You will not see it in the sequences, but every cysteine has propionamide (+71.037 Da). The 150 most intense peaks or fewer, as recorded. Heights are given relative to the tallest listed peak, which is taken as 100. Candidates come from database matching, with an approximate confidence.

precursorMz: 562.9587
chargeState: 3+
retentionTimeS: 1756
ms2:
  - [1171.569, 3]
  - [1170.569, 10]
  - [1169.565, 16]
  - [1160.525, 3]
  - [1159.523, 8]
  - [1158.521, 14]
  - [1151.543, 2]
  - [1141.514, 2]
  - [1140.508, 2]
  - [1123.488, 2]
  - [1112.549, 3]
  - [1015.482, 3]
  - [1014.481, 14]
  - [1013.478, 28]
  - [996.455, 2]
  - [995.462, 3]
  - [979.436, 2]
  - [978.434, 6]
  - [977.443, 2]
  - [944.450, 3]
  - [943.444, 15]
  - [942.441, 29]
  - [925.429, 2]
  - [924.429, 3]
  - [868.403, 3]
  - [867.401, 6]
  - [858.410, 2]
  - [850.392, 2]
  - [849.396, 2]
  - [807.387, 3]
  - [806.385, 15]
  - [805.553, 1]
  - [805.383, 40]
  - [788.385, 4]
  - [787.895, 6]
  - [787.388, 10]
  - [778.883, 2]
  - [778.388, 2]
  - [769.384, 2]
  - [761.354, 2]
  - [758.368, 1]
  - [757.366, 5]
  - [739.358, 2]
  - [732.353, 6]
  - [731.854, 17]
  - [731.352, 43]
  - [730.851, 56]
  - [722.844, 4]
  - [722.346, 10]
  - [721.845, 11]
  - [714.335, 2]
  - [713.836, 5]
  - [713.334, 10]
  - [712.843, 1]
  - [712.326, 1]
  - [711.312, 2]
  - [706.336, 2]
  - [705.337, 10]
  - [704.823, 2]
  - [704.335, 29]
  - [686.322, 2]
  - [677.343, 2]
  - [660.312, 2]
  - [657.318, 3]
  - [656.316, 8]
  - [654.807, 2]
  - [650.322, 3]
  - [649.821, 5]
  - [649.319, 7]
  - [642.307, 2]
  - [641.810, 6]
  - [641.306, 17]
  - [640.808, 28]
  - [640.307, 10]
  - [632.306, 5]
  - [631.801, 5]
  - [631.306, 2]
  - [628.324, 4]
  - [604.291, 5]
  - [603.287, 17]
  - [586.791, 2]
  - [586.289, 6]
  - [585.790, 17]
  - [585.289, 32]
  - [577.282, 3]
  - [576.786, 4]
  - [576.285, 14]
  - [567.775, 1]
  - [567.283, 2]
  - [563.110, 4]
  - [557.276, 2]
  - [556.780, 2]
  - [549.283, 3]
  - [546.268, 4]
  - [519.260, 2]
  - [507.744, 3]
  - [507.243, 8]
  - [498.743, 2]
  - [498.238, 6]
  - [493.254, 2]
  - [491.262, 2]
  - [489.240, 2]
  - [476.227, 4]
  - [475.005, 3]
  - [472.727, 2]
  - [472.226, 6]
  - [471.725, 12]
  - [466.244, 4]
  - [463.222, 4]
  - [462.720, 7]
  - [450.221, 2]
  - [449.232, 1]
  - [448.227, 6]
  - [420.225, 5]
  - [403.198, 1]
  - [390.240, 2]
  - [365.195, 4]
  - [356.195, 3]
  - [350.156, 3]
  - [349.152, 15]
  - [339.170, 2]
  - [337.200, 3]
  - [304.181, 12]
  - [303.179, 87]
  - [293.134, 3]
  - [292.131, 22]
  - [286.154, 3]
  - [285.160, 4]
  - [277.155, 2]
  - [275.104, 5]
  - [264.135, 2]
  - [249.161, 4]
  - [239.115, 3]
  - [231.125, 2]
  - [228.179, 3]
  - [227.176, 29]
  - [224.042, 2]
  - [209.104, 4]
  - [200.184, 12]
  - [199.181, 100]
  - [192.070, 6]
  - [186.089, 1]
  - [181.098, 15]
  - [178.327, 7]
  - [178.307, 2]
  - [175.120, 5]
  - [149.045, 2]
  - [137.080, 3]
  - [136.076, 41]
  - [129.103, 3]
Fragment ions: Y immonium 136.076 | Y immonium 13C 137.080 | y(1) 175.120 | int(QG) 186.089 | a(2) 199.181 | a(2) 13C 200.184 | int(AH) 209.104 | b(2) 227.176 | b(2) 13C 228.179 | int(HT) 239.115 | int(IY-CO) 249.161 | int(YQ-CO) 264.135 | int(IY) 277.155 | y(2)-NH3 286.154 | int(YQ) 292.131 | int(YQ) 13C 293.134 | y(2) 303.179 | y(2) 13C 304.181 | int(YQG) 349.152 | int(YQG) 13C 350.156 | int(QGVA) 356.195 | int(GVAH) 365.195 | b(3) 390.240 | y(8)²⁺ 403.198 | y(9)-H2O²⁺ 462.720 | y(9)-H2O²⁺ 13C 463.222 | y(9)²⁺ 471.725 | y(9)²⁺ 13C 472.226 | y(9)²⁺ 13C2 472.727 | y(4) 489.240 | y(10)-H2O²⁺ 498.238 | y(10)-H2O²⁺ 13C 498.743 | y(10)²⁺ 507.243 | y(10)²⁺ 13C 507.744 | y(5) 546.268 | y(11)²⁺ 556.780 | y(12)-H2O²⁺ 576.285 | y(12)-H2O²⁺ 13C 576.786 | y(12)-H2O²⁺ 13C2 577.282 | y(12)²⁺ 585.289 | y(12)²⁺ 13C 585.790 | y(12)²⁺ 13C2 586.289 | y(12)²⁺ 13C3 586.791 | y(6) 603.287 | y(6) 13C 604.291 | y(13)-H2O²⁺ 640.307 | y(13)-NH3²⁺ 640.808 | y(13)-NH3²⁺ 13C 641.306 | y(13)-NH3²⁺ 13C2 641.810 | y(13)-NH3²⁺ 13C3 642.307 | y(13)²⁺ 649.319 | y(13)²⁺ 13C 649.821 | y(13)²⁺ 13C2 650.322 | y(7)-H2O 686.322 | y(7) 704.335 | y(7) 13C 705.337 | y(7) 13C2 706.336 | y(14)-H2O²⁺ 721.845 | y(14)-H2O²⁺ 13C 722.346 | y(14)-H2O²⁺ 13C2 722.844 | y(14)²⁺ 730.851 | y(14)²⁺ 13C 731.352 | y(14)²⁺ 13C2 731.854 | y(14)²⁺ 13C3 732.353 | y(15)-H2O²⁺ 778.388 | y(15)-H2O²⁺ 13C 778.883 | y(15)²⁺ 787.388 | y(15)²⁺ 13C 787.895 | y(8) 805.383 | y(8) 13C 806.385 | y(8) 13C2 807.387 | y(9)-H2O 924.429 | y(9)-H2O 13C 925.429 | y(9) 942.441 | y(9) 13C 943.444 | y(9) 13C2 944.450 | y(10)-H2O 995.462 | y(10) 1013.478 | y(10) 13C 1014.481 | y(10) 13C2 1015.482 | y(11) 1112.549 | y(12) 1169.565 | y(12) 13C 1170.569 | y(12) 13C2 1171.569
First choice: LIYQGVAHTTGGADQR, probability 0.99
Chemical formula: C72H115N23O24 | Mass error: +3.4 ppm | Share of listed intensity explained: 82% | Backbone bonds with an ion: 14 of 15 | Precursor neutral mass: 1685.854 Da

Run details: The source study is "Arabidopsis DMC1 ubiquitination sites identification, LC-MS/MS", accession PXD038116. The study asks how the meiotic recombinase DMC1 of Arabidopsis is ubiquitinated and degraded. Recombinant DMC1 expressed in and purified from E. coli was ubiquitinated in vitro and analysed by LC-MS/MS to map ubiquitinated lysines. The sample: organism: Arabidopsis thaliana; material: recombinant DMC1 protein purified from Escherichia coli; treatment: in vitro ubiquitination assay. The protease here was trypsin. For these measurements the instrument was Orbitrap Fusion Lumos.